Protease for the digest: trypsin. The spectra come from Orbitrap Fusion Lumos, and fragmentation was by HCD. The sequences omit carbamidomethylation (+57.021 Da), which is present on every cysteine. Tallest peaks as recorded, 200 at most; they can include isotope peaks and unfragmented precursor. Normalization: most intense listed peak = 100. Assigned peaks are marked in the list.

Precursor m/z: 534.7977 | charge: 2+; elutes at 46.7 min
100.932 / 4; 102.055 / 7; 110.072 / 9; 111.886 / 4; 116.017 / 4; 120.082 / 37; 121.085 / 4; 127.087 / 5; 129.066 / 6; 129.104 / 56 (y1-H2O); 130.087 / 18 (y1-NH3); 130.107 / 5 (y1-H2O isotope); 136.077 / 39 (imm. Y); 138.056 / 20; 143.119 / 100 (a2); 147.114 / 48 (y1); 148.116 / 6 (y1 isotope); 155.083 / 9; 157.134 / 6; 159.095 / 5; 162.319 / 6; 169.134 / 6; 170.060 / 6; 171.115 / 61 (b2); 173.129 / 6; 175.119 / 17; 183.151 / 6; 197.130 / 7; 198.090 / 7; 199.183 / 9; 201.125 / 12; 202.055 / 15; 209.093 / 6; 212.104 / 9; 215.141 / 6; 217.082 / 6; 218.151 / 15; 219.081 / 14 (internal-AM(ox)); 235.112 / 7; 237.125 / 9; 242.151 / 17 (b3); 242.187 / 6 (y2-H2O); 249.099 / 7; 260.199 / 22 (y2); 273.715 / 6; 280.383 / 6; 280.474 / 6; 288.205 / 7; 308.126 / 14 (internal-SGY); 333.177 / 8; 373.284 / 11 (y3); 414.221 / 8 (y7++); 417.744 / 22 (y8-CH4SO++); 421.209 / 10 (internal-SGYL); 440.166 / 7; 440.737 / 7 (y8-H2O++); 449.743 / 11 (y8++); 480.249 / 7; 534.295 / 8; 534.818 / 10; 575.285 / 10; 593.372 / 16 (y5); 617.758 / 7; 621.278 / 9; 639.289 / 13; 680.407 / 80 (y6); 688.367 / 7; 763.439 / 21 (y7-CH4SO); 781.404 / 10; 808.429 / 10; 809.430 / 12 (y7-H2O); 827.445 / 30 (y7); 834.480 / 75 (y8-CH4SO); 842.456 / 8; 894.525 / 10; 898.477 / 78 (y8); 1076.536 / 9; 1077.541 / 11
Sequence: AVAM(ox)SGYLLK (prob. 99%)
Modified residues: oxidation on M4
Theoretical neutral mass: 1067.5685 Da
Precursor error: +11.5 ppm
Matched intensity: 63%
Precursor neutral mass: 1067.581 Da
Stretches of unproven order: A1-V2, G6-Y7